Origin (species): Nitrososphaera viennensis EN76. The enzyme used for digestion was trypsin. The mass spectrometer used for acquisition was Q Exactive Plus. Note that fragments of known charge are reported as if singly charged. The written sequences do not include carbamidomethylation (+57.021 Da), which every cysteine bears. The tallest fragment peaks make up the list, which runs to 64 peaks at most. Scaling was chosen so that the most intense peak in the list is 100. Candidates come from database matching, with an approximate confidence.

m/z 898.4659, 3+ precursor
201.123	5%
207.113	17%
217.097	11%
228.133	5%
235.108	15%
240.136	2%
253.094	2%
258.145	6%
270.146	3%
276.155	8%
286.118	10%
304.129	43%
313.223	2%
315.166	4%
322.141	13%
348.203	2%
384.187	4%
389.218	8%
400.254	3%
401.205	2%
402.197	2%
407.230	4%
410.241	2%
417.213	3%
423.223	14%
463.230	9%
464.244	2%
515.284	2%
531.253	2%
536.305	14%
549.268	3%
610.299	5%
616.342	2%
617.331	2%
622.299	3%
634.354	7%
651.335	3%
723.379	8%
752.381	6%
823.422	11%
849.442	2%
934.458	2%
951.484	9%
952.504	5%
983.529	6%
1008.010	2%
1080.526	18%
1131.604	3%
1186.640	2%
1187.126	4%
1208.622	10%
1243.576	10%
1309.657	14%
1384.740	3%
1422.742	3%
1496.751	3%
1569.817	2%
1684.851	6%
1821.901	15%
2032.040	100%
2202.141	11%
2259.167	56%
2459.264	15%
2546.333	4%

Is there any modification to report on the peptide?
No modification to report.

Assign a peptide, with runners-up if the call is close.
* FSSLGGIPLHDFITKEQATDIFEK (confidence 0.99)

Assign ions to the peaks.
201.123 → internal SL
207.113 → a2
217.097 → b2-H2O
228.133 → internal LGG
235.108 → b2
253.094 → internal HD
258.145 → y2-H2O
276.155 → y2
304.129 → b3-H2O
315.166 → internal SLGG
322.141 → b3
348.203 → internal PLH
401.205 → internal ATDI
417.213 → b4-H2O
423.223 → y3
463.230 → internal PLHD
531.253 → b6-H2O
536.305 → y4
549.268 → b6
610.299 → internal PLHDF
651.335 → y5
723.379 → internal PLHDFI
752.381 → y6
823.422 → y7
849.442 → y23^3
934.458 → y8-NH3
951.484 → y8
1008.010 → y17-NH3^2
1080.526 → y9
1186.640 → y21^2
1208.622 → y10
1309.657 → y11
1384.740 → b13
1422.742 → y12
1569.817 → y13
1684.851 → y14
1821.901 → y15
2032.040 → y17
2202.141 → y19
2259.167 → y20
2459.264 → y22
2546.333 → y23